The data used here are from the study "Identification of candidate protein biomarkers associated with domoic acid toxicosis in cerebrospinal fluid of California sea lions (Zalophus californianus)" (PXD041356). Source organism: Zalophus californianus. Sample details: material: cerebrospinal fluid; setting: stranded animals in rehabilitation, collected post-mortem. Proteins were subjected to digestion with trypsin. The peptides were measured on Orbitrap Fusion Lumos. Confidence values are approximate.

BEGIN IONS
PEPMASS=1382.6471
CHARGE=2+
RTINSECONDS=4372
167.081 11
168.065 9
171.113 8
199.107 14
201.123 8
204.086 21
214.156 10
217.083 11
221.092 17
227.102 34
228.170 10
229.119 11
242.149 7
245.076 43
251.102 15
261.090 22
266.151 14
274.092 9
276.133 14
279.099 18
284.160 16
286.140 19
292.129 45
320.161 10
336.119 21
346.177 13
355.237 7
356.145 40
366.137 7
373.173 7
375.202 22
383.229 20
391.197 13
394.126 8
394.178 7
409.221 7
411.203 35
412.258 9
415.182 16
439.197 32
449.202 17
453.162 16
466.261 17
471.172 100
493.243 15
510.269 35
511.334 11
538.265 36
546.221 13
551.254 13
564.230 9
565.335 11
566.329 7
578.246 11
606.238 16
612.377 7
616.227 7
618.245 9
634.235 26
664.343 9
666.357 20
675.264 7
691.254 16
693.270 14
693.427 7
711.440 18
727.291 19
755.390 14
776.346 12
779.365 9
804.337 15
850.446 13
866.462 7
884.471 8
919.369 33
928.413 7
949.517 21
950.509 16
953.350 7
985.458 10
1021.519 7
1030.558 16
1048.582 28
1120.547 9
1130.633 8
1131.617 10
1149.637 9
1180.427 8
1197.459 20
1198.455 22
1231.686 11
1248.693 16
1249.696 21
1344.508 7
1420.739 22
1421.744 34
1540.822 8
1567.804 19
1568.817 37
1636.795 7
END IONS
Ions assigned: y2 279.10; y3 394.13; y5 564.23; y6 727.29; y10 1197.46; y11 1344.51; b2 221.09; b3 292.13; b4 439.20; b5 538.27; b6 666.36; b8 850.45; b9 949.52; b10 1048.58; b11 1149.64; b12 1248.69; b14 1420.74; b15 1567.80; y2-H2O 261.09; y5-H2O 546.22; y8-H2O 953.35; b10-H2O 1030.56; b11-H2O 1131.62; b12-NH3 1231.69; b21-H2O^2+ 1120.55; a4 411.20; a5 510.27; PSV-H2O internal 266.15; GAF internal 276.13; PSV internal 284.16; GLD internal 286.14; DYG internal 336.12; PEE internal 356.15; TVGD internal 373.17; GAFV internal 375.20; PSVV internal 383.23; GLDE internal 415.18; DYGL internal 449.20; PEED internal 471.17; PEEDY internal 634.24; PEEDYG internal 691.25; y10 M+1 1198.46; b12 M+1 1249.70; b14 M+1 1421.74
Peptide: YGAFVKPSVVTVGDFPEEDYGLDEM [very strong]
Chemical formula: C126H182N26O42S; Error: +6.2 ppm; Explained intensity: 57%; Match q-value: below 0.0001; Organism: Zalophus californianus; Measured neutral mass: 2763.280 Da; Order not shown by the fragments: Y1-G2, P7-S8, G13-D14, P16-D19, G21-L22, E24-M25